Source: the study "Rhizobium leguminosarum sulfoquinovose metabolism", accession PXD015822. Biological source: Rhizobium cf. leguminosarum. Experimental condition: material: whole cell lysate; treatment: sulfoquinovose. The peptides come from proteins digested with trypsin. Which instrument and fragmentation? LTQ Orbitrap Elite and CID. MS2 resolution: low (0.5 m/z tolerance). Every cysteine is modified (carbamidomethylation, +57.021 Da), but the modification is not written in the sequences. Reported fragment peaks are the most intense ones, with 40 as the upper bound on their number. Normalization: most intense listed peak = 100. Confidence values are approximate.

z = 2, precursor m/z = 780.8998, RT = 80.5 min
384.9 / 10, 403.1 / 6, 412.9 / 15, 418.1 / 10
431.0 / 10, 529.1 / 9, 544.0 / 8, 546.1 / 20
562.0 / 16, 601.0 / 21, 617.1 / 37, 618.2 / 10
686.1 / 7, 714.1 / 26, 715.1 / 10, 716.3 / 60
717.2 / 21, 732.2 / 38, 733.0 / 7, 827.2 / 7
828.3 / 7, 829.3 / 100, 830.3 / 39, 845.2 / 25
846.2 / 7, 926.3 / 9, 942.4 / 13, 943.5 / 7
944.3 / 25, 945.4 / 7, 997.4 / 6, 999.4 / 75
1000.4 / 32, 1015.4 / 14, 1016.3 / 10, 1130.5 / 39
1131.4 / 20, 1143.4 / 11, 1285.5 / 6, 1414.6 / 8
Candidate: ESDVMGIIVAQAAEK
How sure: 0.99
Modifications: none
Precursor mass error: -0.9 ppm
Bonds covered: 9 of 14
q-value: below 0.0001
From protein: Co-chaperonin GroES (groES, A0A7Y2W5B8)
Residues: 87-101
Observed mass: 1559.785 Da
Ion assignments:
384.9 / 10 (unassigned), 403.1 / 6 (a4), 412.9 / 15 (b4-H2O), 418.1 / 10 (y4)
431.0 / 10 (b4), 529.1 / 9 (y5-NH3), 544.0 / 8 (b5-H2O), 546.1 / 20 (y5)
562.0 / 16 (b5), 601.0 / 21 (b6-H2O), 617.1 / 37 (y6), 618.2 / 10 (y6 isotope)
686.1 / 7 (unassigned), 714.1 / 26 (b7-H2O), 715.1 / 10 (b7-H2O isotope), 716.3 / 60 (y7)
717.2 / 21 (y7 isotope), 732.2 / 38 (b7), 733.0 / 7 (b7 isotope), 827.2 / 7 (b8-H2O)
828.3 / 7 (b8-NH3), 829.3 / 100 (y8), 830.3 / 39 (y8 isotope), 845.2 / 25 (b8)
846.2 / 7 (b8 isotope), 926.3 / 9 (b9-H2O), 942.4 / 13 (y9), 943.5 / 7 (y9 isotope)
944.3 / 25 (b9), 945.4 / 7 (b9 isotope), 997.4 / 6 (b10-H2O), 999.4 / 75 (y10)
1000.4 / 32 (y10 isotope), 1015.4 / 14 (b10), 1016.3 / 10 (b10 isotope), 1130.5 / 39 (y11)
1131.4 / 20 (y11 isotope), 1143.4 / 11 (b11), 1285.5 / 6 (b13), 1414.6 / 8 (unassigned)